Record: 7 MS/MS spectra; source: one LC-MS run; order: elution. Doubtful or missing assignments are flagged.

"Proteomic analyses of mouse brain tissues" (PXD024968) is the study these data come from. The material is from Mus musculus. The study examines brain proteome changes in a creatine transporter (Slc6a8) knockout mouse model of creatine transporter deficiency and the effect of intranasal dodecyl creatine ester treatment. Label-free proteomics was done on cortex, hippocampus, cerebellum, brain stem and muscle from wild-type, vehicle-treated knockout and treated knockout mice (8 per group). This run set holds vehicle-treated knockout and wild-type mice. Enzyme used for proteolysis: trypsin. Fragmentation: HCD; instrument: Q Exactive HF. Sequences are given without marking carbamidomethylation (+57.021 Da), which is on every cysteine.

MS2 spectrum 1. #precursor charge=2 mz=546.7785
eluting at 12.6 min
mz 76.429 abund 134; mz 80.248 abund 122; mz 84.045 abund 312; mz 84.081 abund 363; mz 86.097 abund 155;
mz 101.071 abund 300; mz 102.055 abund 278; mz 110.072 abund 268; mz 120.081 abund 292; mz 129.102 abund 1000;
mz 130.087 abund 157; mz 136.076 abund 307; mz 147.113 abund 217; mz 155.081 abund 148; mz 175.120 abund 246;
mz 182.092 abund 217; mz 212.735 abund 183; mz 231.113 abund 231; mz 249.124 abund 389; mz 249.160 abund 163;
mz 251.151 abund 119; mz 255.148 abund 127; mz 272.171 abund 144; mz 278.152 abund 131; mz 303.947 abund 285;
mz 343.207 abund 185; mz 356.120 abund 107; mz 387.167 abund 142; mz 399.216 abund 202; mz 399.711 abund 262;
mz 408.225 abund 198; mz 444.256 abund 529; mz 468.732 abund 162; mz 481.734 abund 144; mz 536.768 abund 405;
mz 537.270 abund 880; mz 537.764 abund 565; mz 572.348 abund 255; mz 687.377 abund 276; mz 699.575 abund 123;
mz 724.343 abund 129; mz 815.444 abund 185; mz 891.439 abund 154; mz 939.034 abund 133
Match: EFQDKTAPR at M+1 0.99
Modifications: none
Elemental formula: C47H74N14O16
Backbone bonds with an ion: 7 of 8
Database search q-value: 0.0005
Organism: Mus musculus
Residues whose order the peaks leave open: E1-F2
Assignments:
mz 76.429 abund 134 unknown; mz 80.248 abund 122 unknown; mz 84.045 abund 312 imm(E-H2O); mz 84.081 abund 363 imm(K-NH3); mz 86.097 abund 155 unknown;
mz 101.071 abund 300 imm(Q); mz 102.055 abund 278 a1; mz 110.072 abund 268 unknown; mz 120.081 abund 292 imm(F); mz 129.102 abund 1000 unknown;
mz 130.087 abund 157 unknown; mz 136.076 abund 307 unknown; mz 147.113 abund 217 unknown; mz 155.081 abund 148 unknown; mz 175.120 abund 246 y1;
mz 182.092 abund 217 unknown; mz 212.735 abund 183 unknown; mz 231.113 abund 231 unknown; mz 249.124 abund 389 a2; mz 249.160 abund 163 unknown;
mz 251.151 abund 119 unknown; mz 255.148 abund 127 y2-NH3; mz 272.171 abund 144 y2; mz 278.152 abund 131 unknown; mz 303.947 abund 285 unknown;
mz 343.207 abund 185 y3; mz 356.120 abund 107 unknown; mz 387.167 abund 142 b3-H2O; mz 399.216 abund 202 y7-H2O++; mz 399.711 abund 262 y7-NH3++;
mz 408.225 abund 198 y7++; mz 444.256 abund 529 y4; mz 468.732 abund 162 unknown; mz 481.734 abund 144 unknown; mz 536.768 abund 405 unknown;
mz 537.270 abund 880 prec-H2O++; mz 537.764 abund 565 prec-NH3++; mz 572.348 abund 255 y5; mz 687.377 abund 276 y6; mz 699.575 abund 123 unknown;
mz 724.343 abund 129 unknown; mz 815.444 abund 185 y7; mz 891.439 abund 154 unknown; mz 939.034 abund 133 unknown

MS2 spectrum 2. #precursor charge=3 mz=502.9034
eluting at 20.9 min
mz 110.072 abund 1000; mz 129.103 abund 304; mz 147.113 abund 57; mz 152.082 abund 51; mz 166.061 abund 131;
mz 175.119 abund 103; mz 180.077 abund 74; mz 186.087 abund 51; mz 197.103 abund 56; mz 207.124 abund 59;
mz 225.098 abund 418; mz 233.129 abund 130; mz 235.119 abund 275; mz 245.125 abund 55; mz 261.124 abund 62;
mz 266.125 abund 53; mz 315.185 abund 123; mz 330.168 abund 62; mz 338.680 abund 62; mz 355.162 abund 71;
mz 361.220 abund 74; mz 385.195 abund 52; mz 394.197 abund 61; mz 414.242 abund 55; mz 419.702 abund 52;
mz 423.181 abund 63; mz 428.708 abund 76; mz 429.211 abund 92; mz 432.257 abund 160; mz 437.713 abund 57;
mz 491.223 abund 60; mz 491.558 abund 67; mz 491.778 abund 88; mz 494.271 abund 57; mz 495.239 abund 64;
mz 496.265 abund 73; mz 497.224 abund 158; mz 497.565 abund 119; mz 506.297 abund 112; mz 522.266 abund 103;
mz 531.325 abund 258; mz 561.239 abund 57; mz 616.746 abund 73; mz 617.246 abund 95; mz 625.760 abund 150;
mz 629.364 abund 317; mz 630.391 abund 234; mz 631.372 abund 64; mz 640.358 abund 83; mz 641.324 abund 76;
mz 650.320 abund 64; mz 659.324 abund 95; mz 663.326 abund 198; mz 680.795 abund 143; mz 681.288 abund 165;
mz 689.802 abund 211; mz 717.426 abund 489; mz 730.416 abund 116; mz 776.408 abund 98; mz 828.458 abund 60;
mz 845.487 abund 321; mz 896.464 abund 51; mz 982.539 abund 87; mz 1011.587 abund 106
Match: none found

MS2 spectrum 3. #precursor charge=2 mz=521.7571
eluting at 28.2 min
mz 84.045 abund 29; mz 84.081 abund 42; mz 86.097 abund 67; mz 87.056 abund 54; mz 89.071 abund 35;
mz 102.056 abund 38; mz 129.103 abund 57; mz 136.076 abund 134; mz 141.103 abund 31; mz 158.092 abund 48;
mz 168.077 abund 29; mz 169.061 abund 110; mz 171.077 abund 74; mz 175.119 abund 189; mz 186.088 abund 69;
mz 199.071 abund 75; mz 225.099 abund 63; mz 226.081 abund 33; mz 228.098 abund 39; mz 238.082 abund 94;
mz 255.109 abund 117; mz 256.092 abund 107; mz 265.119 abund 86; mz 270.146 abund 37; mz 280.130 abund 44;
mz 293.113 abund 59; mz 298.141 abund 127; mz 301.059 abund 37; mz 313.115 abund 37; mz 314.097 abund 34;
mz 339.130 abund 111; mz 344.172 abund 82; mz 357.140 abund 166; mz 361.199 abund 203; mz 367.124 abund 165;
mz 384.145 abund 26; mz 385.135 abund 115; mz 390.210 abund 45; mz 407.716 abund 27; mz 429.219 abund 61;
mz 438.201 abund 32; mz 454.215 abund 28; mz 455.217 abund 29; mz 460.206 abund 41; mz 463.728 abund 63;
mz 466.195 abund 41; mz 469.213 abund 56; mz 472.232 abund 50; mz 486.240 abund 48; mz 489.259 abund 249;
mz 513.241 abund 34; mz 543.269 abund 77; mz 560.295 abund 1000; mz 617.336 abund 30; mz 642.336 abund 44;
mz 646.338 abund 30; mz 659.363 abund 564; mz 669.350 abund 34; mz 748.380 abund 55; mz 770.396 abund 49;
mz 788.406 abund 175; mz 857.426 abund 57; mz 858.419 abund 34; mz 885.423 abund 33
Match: ANS(-h2o)EVAQWR 0.80; else ANSE(-h2o)VAQWR 0.10
Assignments, taking the likeliest candidate:
mz 84.045 abund 29 imm(E-H2O); mz 84.081 abund 42 unknown; mz 86.097 abund 67 unknown; mz 87.056 abund 54 imm(N); mz 89.071 abund 35 unknown;
mz 102.056 abund 38 imm(E); mz 129.103 abund 57 unknown; mz 136.076 abund 134 unknown; mz 141.103 abund 31 unknown; mz 158.092 abund 48 a2;
mz 168.077 abund 29 b2-H2O; mz 169.061 abund 110 b2-NH3; mz 171.077 abund 74 internal S(-h2o)E-CO; mz 175.119 abund 189 y1; mz 186.088 abund 69 b2;
mz 199.071 abund 75 internal S(-h2o)E; mz 225.099 abund 63 unknown; mz 226.081 abund 33 unknown; mz 228.098 abund 39 unknown; mz 238.082 abund 94 b3-NH3;
mz 255.109 abund 117 b3; mz 256.092 abund 107 unknown; mz 265.119 abund 86 unknown; mz 270.146 abund 37 unknown; mz 280.130 abund 44 internal S(-h2o)EV-H2O;
mz 293.113 abund 59 unknown; mz 298.141 abund 127 internal S(-h2o)EV; mz 301.059 abund 37 unknown; mz 313.115 abund 37 internal NS(-h2o)E; mz 314.097 abund 34 unknown;
mz 339.130 abund 111 unknown; mz 344.172 abund 82 y2-NH3; mz 357.140 abund 166 unknown; mz 361.199 abund 203 y2; mz 367.124 abund 165 b4-NH3;
mz 384.145 abund 26 unknown; mz 385.135 abund 115 unknown; mz 390.210 abund 45 unknown; mz 407.716 abund 27 unknown; mz 429.219 abund 61 y7++;
mz 438.201 abund 32 unknown; mz 454.215 abund 28 unknown; mz 455.217 abund 29 unknown; mz 460.206 abund 41 unknown; mz 463.728 abund 63 unknown;
mz 466.195 abund 41 b5-NH3; mz 469.213 abund 56 unknown; mz 472.232 abund 50 y3-NH3; mz 486.240 abund 48 y8++; mz 489.259 abund 249 y3;
mz 513.241 abund 34 prec-NH3++; mz 543.269 abund 77 y4-NH3; mz 560.295 abund 1000 y4; mz 617.336 abund 30 unknown; mz 642.336 abund 44 y5-NH3;
mz 646.338 abund 30 unknown; mz 659.363 abund 564 y5; mz 669.350 abund 34 unknown; mz 748.380 abund 55 unknown; mz 770.396 abund 49 y6-H2O;
mz 788.406 abund 175 y6; mz 857.426 abund 57 y7; mz 858.419 abund 34 unknown; mz 885.423 abund 33 unknown

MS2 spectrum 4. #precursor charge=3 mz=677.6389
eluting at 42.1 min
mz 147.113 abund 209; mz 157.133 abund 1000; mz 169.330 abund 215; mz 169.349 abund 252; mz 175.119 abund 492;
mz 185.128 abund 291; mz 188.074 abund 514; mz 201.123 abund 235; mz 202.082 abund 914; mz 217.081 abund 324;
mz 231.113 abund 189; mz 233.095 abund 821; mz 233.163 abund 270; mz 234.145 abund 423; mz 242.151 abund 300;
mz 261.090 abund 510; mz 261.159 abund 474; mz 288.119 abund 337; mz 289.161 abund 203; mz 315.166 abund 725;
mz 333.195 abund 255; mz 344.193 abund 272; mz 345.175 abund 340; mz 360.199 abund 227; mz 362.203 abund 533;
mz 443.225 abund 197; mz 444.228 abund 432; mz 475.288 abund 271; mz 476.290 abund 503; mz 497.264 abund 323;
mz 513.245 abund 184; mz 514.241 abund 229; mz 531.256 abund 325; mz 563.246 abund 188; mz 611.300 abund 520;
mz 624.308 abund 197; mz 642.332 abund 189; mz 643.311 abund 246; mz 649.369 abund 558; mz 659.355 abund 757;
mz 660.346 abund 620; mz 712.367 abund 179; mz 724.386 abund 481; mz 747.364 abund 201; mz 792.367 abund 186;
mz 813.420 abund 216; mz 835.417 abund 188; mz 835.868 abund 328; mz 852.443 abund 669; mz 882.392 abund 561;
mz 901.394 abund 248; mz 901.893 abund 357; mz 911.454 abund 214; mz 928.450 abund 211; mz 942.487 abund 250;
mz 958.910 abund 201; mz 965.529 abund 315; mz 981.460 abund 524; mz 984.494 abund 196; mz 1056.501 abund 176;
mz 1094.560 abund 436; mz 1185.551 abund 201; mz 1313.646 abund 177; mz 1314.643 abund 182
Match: MEGDLNEM(ox)EIQLNHANR at M+1 0.75; else MEGDLN(deam)EM(ox)EIQLNHANR 0.10
Assignments, taking the likeliest candidate:
mz 147.113 abund 209 unknown; mz 157.133 abund 1000 unknown; mz 169.330 abund 215 unknown; mz 169.349 abund 252 unknown; mz 175.119 abund 492 y1;
mz 185.128 abund 291 unknown; mz 188.074 abund 514 unknown; mz 201.123 abund 235 unknown; mz 202.082 abund 914 unknown; mz 217.081 abund 324 unknown;
mz 231.113 abund 189 unknown; mz 233.095 abund 821 a2; mz 233.163 abund 270 unknown; mz 234.145 abund 423 unknown; mz 242.151 abund 300 unknown;
mz 261.090 abund 510 b2; mz 261.159 abund 474 unknown; mz 288.119 abund 337 unknown; mz 289.161 abund 203 y2; mz 315.166 abund 725 unknown;
mz 333.195 abund 255 unknown; mz 344.193 abund 272 unknown; mz 345.175 abund 340 unknown; mz 360.199 abund 227 y3; mz 362.203 abund 533 unknown;
mz 443.225 abund 197 unknown; mz 444.228 abund 432 unknown; mz 475.288 abund 271 unknown; mz 476.290 abund 503 unknown; mz 497.264 abund 323 unknown;
mz 513.245 abund 184 unknown; mz 514.241 abund 229 unknown; mz 531.256 abund 325 unknown; mz 563.246 abund 188 unknown; mz 611.300 abund 520 y5;
mz 624.308 abund 197 unknown; mz 642.332 abund 189 unknown; mz 643.311 abund 246 unknown; mz 649.369 abund 558 unknown; mz 659.355 abund 757 unknown;
mz 660.346 abund 620 unknown; mz 712.367 abund 179 unknown; mz 724.386 abund 481 y6; mz 747.364 abund 201 unknown; mz 792.367 abund 186 unknown;
mz 813.420 abund 216 unknown; mz 835.417 abund 188 y7-NH3; mz 835.868 abund 328 b14++; mz 852.443 abund 669 y7; mz 882.392 abund 561 unknown;
mz 901.394 abund 248 unknown; mz 901.893 abund 357 unknown; mz 911.454 abund 214 unknown; mz 928.450 abund 211 unknown; mz 942.487 abund 250 unknown;
mz 958.910 abund 201 unknown; mz 965.529 abund 315 y8; mz 981.460 abund 524 unknown; mz 984.494 abund 196 unknown; mz 1056.501 abund 176 unknown;
mz 1094.560 abund 436 y9; mz 1185.551 abund 201 unknown; mz 1313.646 abund 177 unknown; mz 1314.643 abund 182 unknown

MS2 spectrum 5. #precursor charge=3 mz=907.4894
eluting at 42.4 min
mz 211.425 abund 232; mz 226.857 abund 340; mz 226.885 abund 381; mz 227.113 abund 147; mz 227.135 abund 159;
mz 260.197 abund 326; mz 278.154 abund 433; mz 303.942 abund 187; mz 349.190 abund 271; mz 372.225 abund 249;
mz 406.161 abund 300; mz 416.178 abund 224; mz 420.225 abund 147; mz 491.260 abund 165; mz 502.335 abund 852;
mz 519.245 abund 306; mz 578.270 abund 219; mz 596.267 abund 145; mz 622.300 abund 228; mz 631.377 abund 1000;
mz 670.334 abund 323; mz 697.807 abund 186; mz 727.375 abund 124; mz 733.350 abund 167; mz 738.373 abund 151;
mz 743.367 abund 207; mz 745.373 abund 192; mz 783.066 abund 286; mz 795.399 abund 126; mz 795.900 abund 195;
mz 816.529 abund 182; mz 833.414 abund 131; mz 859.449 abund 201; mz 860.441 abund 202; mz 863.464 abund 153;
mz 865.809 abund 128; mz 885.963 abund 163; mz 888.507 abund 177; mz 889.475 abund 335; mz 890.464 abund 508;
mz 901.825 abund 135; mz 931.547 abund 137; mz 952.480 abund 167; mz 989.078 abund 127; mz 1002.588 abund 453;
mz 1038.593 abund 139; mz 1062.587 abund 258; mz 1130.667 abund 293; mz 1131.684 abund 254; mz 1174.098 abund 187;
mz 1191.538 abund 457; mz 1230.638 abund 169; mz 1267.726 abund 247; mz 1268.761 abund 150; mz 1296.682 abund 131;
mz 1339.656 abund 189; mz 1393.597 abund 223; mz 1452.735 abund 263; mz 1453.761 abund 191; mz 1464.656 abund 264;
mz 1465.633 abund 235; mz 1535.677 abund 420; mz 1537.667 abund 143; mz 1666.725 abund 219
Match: KGDDEVVTSSHLAIHKADGSSVLIIK at M+1 0.90
Modifications: none
Elemental formula: C118H199N33O40
Backbone bonds with an ion: 12 of 25
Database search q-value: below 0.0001
Organism: Mus musculus
Residues whose order the peaks leave open: K1-D4, E5-V6, T8-H11, L12-A13, G19-L23, I25-K26
Assignments:
mz 211.425 abund 232 unknown; mz 226.857 abund 340 unknown; mz 226.885 abund 381 unknown; mz 227.113 abund 147 unknown; mz 227.135 abund 159 unknown;
mz 260.197 abund 326 y2; mz 278.154 abund 433 unknown; mz 303.942 abund 187 unknown; mz 349.190 abund 271 unknown; mz 372.225 abund 249 unknown;
mz 406.161 abund 300 unknown; mz 416.178 abund 224 b4; mz 420.225 abund 147 unknown; mz 491.260 abund 165 unknown; mz 502.335 abund 852 unknown;
mz 519.245 abund 306 unknown; mz 578.270 abund 219 b11++; mz 596.267 abund 145 unknown; mz 622.300 abund 228 unknown; mz 631.377 abund 1000 unknown;
mz 670.334 abund 323 b13++; mz 697.807 abund 186 unknown; mz 727.375 abund 124 unknown; mz 733.350 abund 167 unknown; mz 738.373 abund 151 unknown;
mz 743.367 abund 207 b7; mz 745.373 abund 192 unknown; mz 783.066 abund 286 unknown; mz 795.399 abund 126 b15++; mz 795.900 abund 195 b15++ M+1;
mz 816.529 abund 182 y8; mz 833.414 abund 131 unknown; mz 859.449 abund 201 b16++; mz 860.441 abund 202 unknown; mz 863.464 abund 153 unknown;
mz 865.809 abund 128 unknown; mz 885.963 abund 163 b17-H2O++; mz 888.507 abund 177 unknown; mz 889.475 abund 335 unknown; mz 890.464 abund 508 unknown;
mz 901.825 abund 135 unknown; mz 931.547 abund 137 y9; mz 952.480 abund 167 b18++; mz 989.078 abund 127 y19++; mz 1002.588 abund 453 y10;
mz 1038.593 abund 139 y20++; mz 1062.587 abund 258 unknown; mz 1130.667 abund 293 y11; mz 1131.684 abund 254 unknown; mz 1174.098 abund 187 b23++;
mz 1191.538 abund 457 unknown; mz 1230.638 abund 169 b24++; mz 1267.726 abund 247 y12; mz 1268.761 abund 150 unknown; mz 1296.682 abund 131 unknown;
mz 1339.656 abund 189 b13; mz 1393.597 abund 223 unknown; mz 1452.735 abund 263 b14; mz 1453.761 abund 191 unknown; mz 1464.656 abund 264 unknown;
mz 1465.633 abund 235 unknown; mz 1535.677 abund 420 unknown; mz 1537.667 abund 143 unknown; mz 1666.725 abund 219 unknown

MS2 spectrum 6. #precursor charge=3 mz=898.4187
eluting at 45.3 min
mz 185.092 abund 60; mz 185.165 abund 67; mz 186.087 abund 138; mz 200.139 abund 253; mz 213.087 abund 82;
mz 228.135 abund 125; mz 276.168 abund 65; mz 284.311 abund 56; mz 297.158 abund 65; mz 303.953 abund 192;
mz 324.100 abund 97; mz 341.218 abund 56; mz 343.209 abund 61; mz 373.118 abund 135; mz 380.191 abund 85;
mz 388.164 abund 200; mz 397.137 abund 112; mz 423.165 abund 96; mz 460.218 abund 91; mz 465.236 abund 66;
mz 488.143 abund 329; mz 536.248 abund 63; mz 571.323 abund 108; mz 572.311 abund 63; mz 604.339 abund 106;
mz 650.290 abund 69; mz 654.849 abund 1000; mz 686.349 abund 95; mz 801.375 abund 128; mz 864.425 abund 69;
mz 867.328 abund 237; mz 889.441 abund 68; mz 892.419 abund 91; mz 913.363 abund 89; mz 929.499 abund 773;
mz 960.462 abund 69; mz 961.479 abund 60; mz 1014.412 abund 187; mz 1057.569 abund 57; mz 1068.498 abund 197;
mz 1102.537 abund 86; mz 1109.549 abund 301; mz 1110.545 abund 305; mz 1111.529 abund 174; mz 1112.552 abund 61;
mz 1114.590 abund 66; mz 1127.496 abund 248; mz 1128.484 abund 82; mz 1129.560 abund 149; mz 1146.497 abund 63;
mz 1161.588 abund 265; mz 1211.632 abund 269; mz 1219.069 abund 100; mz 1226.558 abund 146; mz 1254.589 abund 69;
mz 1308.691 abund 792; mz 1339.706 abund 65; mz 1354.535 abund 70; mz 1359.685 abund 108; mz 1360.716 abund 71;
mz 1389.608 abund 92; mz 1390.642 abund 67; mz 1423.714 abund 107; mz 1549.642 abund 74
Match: NAADSVSEPSESTGPITVKDDVEAPR, carrying a sodium ion in place of a proton (+21.982 Da) at an undetermined site 0.40
Assignments:
mz 185.092 abund 60 unknown; mz 185.165 abund 67 unknown; mz 186.087 abund 138 b2; mz 200.139 abund 253 unknown; mz 213.087 abund 82 unknown;
mz 228.135 abund 125 unknown; mz 276.168 abund 65 unknown; mz 284.311 abund 56 unknown; mz 297.158 abund 65 unknown; mz 303.953 abund 192 unknown;
mz 324.100 abund 97 unknown; mz 341.218 abund 56 unknown; mz 343.209 abund 61 y3; mz 373.118 abund 135 unknown; mz 380.191 abund 85 unknown;
mz 388.164 abund 200 unknown; mz 397.137 abund 112 unknown; mz 423.165 abund 96 unknown; mz 460.218 abund 91 unknown; mz 465.236 abund 66 y8++;
mz 488.143 abund 329 unknown; mz 536.248 abund 63 unknown; mz 571.323 abund 108 y5; mz 572.311 abund 63 unknown; mz 604.339 abund 106 unknown;
mz 650.290 abund 69 unknown; mz 654.849 abund 1000 unknown; mz 686.349 abund 95 y6; mz 801.375 abund 128 y7; mz 864.425 abund 69 unknown;
mz 867.328 abund 237 unknown; mz 889.441 abund 68 unknown; mz 892.419 abund 91 prec-H2O+++; mz 913.363 abund 89 unknown; mz 929.499 abund 773 unknown;
mz 960.462 abund 69 y18++; mz 961.479 abund 60 unknown; mz 1014.412 abund 187 unknown; mz 1057.569 abund 57 unknown; mz 1068.498 abund 197 y20++;
mz 1102.537 abund 86 unknown; mz 1109.549 abund 301 y21-NH3++; mz 1110.545 abund 305 unknown; mz 1111.529 abund 174 b22++; mz 1112.552 abund 61 y10-NH3;
mz 1114.590 abund 66 unknown; mz 1127.496 abund 248 unknown; mz 1128.484 abund 82 unknown; mz 1129.560 abund 149 unknown; mz 1146.497 abund 63 unknown;
mz 1161.588 abund 265 unknown; mz 1211.632 abund 269 unknown; mz 1219.069 abund 100 y23++; mz 1226.558 abund 146 unknown; mz 1254.589 abund 69 y24++;
mz 1308.691 abund 792 unknown; mz 1339.706 abund 65 y12; mz 1354.535 abund 70 b14; mz 1359.685 abund 108 unknown; mz 1360.716 abund 71 unknown;
mz 1389.608 abund 92 unknown; mz 1390.642 abund 67 unknown; mz 1423.714 abund 107 unknown; mz 1549.642 abund 74 unknown

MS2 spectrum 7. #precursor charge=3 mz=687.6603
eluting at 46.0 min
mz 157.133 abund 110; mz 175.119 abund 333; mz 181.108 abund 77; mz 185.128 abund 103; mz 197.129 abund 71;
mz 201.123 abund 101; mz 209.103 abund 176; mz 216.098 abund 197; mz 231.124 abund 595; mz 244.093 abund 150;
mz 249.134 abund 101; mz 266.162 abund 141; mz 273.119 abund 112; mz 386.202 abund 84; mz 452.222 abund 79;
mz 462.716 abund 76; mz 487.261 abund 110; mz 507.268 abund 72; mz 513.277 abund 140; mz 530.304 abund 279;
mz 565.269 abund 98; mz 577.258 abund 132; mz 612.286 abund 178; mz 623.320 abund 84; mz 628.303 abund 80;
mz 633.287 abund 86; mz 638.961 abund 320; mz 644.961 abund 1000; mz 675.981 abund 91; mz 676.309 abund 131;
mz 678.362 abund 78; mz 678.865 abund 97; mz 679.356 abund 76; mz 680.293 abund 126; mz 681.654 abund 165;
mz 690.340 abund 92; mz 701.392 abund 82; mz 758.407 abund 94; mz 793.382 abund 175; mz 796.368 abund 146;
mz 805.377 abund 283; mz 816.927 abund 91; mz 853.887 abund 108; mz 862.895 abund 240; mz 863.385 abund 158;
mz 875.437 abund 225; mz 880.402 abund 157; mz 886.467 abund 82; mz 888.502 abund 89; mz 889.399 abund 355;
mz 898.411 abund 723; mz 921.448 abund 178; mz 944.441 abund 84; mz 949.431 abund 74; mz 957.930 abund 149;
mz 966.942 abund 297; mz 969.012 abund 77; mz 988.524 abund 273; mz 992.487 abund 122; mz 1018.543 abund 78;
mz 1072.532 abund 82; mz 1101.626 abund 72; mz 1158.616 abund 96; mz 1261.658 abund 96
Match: KHADSVAELGEQIDNLQR + a calcium ion in place of two protons (+37.947 Da) (site open) 0.90
Assignments:
mz 157.133 abund 110 unknown; mz 175.119 abund 333 y1; mz 181.108 abund 77 unknown; mz 185.128 abund 103 unknown; mz 197.129 abund 71 unknown;
mz 201.123 abund 101 unknown; mz 209.103 abund 176 unknown; mz 216.098 abund 197 unknown; mz 231.124 abund 595 unknown; mz 244.093 abund 150 unknown;
mz 249.134 abund 101 b2-NH3; mz 266.162 abund 141 b2; mz 273.119 abund 112 unknown; mz 386.202 abund 84 unknown; mz 452.222 abund 79 b4;
mz 462.716 abund 76 unknown; mz 487.261 abund 110 unknown; mz 507.268 abund 72 unknown; mz 513.277 abund 140 y4-NH3; mz 530.304 abund 279 y4;
mz 565.269 abund 98 unknown; mz 577.258 abund 132 unknown; mz 612.286 abund 178 y10++; mz 623.320 abund 84 unknown; mz 628.303 abund 80 y5-NH3;
mz 633.287 abund 86 unknown; mz 638.961 abund 320 unknown; mz 644.961 abund 1000 y17+++; mz 675.981 abund 91 unknown; mz 676.309 abund 131 unknown;
mz 678.362 abund 78 unknown; mz 678.865 abund 97 unknown; mz 679.356 abund 76 unknown; mz 680.293 abund 126 unknown; mz 681.654 abund 165 prec-H2O+++;
mz 690.340 abund 92 unknown; mz 701.392 abund 82 unknown; mz 758.407 abund 94 y6; mz 793.382 abund 175 unknown; mz 796.368 abund 146 y14-H2O++;
mz 805.377 abund 283 y14++; mz 816.927 abund 91 unknown; mz 853.887 abund 108 y15-H2O++; mz 862.895 abund 240 y15++; mz 863.385 abund 158 unknown;
mz 875.437 abund 225 unknown; mz 880.402 abund 157 unknown; mz 886.467 abund 82 y7; mz 888.502 abund 89 unknown; mz 889.399 abund 355 y16-H2O++;
mz 898.411 abund 723 y16++; mz 921.448 abund 178 unknown; mz 944.441 abund 84 unknown; mz 949.431 abund 74 unknown; mz 957.930 abund 149 y17-H2O++;
mz 966.942 abund 297 y17++; mz 969.012 abund 77 unknown; mz 988.524 abund 273 unknown; mz 992.487 abund 122 unknown; mz 1018.543 abund 78 unknown;
mz 1072.532 abund 82 unknown; mz 1101.626 abund 72 unknown; mz 1158.616 abund 96 unknown; mz 1261.658 abund 96 unknown